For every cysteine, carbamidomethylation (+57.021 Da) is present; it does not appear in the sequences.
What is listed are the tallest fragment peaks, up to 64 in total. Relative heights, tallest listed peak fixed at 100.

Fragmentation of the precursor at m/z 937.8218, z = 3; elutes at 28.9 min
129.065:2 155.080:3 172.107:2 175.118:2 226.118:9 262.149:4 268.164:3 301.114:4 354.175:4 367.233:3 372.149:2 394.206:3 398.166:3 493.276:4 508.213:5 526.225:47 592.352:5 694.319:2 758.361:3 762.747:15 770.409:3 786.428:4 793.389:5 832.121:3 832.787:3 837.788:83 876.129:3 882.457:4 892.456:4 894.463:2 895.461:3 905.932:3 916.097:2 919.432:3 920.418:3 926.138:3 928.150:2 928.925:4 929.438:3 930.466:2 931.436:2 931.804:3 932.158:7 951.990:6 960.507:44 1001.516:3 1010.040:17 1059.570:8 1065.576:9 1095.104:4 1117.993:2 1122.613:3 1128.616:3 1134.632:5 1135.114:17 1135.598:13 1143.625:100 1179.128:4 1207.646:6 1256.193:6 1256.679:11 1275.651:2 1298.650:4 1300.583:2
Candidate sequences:
* GAGDPGAPAVVPAPVSAPRPASSPARSESR - 90%
Mods: none; Formula: C119H195N39O40; Monoisotopic mass: 2810.4424 Da; Precursor error: +0.4 ppm; Share of listed intensity explained: 64%; Bonds covered: 13 of 29; Precursor neutral mass: 2810.444 Da; Order not fixed by the main ion series: G1-A2, P12-V15, S16-E28
Assignments: 1143.625 -> y23++, 526.225 -> b7, 960.507 -> y19++, 1010.040 -> y20++, 1135.114 -> y23-NH3++, 1256.679 -> b15, 226.118 -> internal-PGA, 1059.570 -> y21++, 932.158 -> prec-NH3+++, 1256.193 -> y26++, 951.990 -> y19-NH3++, 1207.646 -> y25++, 1134.632 -> y23-H2O++, 508.213 -> b7-H2O, 793.389 -> b10, 892.456 -> b11, 301.114 -> b4, 262.149 -> y2, 493.276 -> internal-PGAPAV, 1095.104 -> y22++, 1179.128 -> y24++, 1001.516 -> y20-NH3++, 268.164 -> internal-PAV, 367.233 -> internal-PAVV, 931.804 -> prec-H2O+++, 394.206 -> internal-PGAPA, 398.166 -> b5, 155.080 -> internal-PG, 876.129 -> y27+++, 694.319 -> b9, 1275.651 -> b28++, 129.065 -> b2, 175.118 -> y1

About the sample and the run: Conditions of this sample: run type: standard. Frag. method: HCD. The sample consists of synthetic peptides.